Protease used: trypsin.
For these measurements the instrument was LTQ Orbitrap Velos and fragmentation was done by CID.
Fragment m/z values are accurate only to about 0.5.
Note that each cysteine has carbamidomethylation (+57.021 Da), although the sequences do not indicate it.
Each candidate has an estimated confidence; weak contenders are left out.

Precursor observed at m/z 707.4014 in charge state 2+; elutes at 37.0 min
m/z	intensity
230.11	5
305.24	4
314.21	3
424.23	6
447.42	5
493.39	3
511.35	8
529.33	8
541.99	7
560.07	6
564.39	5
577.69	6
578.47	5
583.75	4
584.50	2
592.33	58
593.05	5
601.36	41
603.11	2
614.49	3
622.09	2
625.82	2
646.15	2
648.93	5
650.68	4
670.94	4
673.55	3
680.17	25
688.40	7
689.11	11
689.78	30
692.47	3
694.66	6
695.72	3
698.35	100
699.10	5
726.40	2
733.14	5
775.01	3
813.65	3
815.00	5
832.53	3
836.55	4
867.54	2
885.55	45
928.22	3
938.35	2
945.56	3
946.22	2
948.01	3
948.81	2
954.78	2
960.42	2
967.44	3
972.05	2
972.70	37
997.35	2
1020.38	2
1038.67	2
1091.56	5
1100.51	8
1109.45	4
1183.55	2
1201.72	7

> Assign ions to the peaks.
[(698.35, "prec-H2O 2+"), (592.33, "y12-H2O 2+"), (885.55, "y9"), (601.36, "y12 2+"), (972.70, "y10"), (529.33, "b5"), (511.35, "b5-H2O"), (1100.51, "y11"), (1201.72, "y12"), (424.23, "b4-H2O"), (1091.56, "b11-H2O"), (447.42, "y5"), (305.24, "y3"), (836.55, "b8-H2O"), (967.44, "b9"), (314.21, "b3"), (673.55, "y7"), (1038.67, "b10"), (867.54, "y9-H2O")]

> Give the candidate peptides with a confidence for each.
1. VLTQSPDILAATGK (99%)

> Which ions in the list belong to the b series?
b3, b5, b9 and b10.

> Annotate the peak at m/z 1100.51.
Identity of m/z 1100.51: y11 - the last 11 residues (QSPDILAATGK), charge 1+.